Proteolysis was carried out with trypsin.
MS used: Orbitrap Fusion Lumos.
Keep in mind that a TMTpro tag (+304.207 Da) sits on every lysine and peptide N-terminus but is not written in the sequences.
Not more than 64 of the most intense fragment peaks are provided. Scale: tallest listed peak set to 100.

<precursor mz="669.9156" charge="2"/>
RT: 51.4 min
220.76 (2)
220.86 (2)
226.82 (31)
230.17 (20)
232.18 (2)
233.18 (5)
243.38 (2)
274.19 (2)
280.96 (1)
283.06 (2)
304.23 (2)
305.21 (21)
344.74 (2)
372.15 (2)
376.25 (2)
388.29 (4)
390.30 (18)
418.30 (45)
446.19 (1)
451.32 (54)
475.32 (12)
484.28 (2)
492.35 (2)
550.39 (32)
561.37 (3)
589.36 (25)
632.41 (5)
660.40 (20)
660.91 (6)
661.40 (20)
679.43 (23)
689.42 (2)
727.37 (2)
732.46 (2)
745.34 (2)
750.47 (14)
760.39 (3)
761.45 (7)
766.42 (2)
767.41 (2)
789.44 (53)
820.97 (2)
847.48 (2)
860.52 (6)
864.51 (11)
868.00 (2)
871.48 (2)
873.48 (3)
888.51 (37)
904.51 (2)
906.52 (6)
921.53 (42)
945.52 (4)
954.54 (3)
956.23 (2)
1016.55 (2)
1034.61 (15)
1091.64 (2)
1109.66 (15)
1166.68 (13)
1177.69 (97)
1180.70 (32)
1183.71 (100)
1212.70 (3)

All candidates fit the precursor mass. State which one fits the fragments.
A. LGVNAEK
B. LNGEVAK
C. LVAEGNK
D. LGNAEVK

(D)

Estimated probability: 99%
Ions assigned: 451.32: y(1), 550.39: y(2), 679.43: y(3), 750.47: y(4), 864.51: y(5), 921.53: y(6), 418.30: b(1), 475.32: b(2), 589.36: b(3), 660.40: b(4), 789.44: b(5), 888.51: b(6), 732.46: y(4)-H2O, 847.48: y(5)-NH3, 871.48: b(6)-NH3, 390.30: a(1), 561.37: a(3), 632.41: a(4), 761.45: a(5), 860.52: a(6), 660.91: precursor-H2O^2+, 661.40: precursor-NH3^2+, 372.15: internal-GNAE, 305.21: intact tag